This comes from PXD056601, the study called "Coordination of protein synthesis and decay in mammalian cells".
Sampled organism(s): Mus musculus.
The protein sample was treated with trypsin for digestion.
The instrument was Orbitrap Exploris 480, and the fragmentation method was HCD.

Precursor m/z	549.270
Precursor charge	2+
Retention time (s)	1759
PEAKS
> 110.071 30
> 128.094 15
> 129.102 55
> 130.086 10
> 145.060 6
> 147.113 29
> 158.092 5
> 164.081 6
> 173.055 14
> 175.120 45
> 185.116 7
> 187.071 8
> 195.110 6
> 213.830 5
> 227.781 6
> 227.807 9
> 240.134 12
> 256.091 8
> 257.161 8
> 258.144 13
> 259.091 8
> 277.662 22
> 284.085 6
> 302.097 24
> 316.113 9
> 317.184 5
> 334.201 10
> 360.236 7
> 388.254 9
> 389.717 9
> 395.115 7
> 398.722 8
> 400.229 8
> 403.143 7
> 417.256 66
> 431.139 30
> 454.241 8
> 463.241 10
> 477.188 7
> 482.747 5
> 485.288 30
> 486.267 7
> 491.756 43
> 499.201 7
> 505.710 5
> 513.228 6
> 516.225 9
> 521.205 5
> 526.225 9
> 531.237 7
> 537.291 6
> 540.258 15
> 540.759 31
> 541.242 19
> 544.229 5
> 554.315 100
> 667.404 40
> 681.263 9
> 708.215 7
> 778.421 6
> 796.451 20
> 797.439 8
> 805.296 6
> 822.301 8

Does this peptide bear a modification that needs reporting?
Yes. To be listed: deamidation on N1.

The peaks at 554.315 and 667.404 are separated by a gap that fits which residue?
For a gap of 113.089, the match is leucine or isoleucine (L/I), with residue mass 113.084.

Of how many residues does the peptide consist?
It has 10 residues.

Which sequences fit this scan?
#1 N[+0.9840]GEELHGGKR	0.99

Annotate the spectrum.
immonium H at 110.071 | a2 at 145.060 | y1-NH3 at 158.092 | b2 at 173.055 | y1 at 175.120 | int. GE at 187.071 | int. EE at 259.091 | y5²⁺ at 277.662 | b3-H2O at 284.085 | b3 at 302.097 | int. GEE at 316.113 | y6²⁺ at 334.201 | y3 at 360.236 | y7-H2O²⁺ at 389.717 | y7²⁺ at 398.722 | y4-NH3 at 400.229 | a4 at 403.143 | y4 at 417.256 | b4 at 431.139 | y8-H2O²⁺ at 454.241 | y8²⁺ at 463.241 | y9-H2O²⁺ at 482.747 | y9²⁺ at 491.756 | a5 at 516.225 | b5-H2O at 526.225 | y5-NH3 at 537.291 | prec-H2O²⁺ at 540.258 | prec-NH3²⁺ at 540.759 | b5 at 544.229 | y5 at 554.315 | y6 at 667.404 | y7-H2O at 778.421 | y7 at 796.451

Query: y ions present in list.
y1, y3, y4, y5, y6, y7, y8 and y9.

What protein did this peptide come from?
Vacuolar protein sorting-associated protein 35 (Vps35, Q9EQH3), residues 686 to 695.

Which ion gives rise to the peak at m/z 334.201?
The peak at m/z 334.201 belongs to y6²⁺, i.e. the last 6 residues (LHGGKR), charge 2+.

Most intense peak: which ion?
mz=554.315; ion=y5; description=the last 5 residues (HGGKR), charge 1+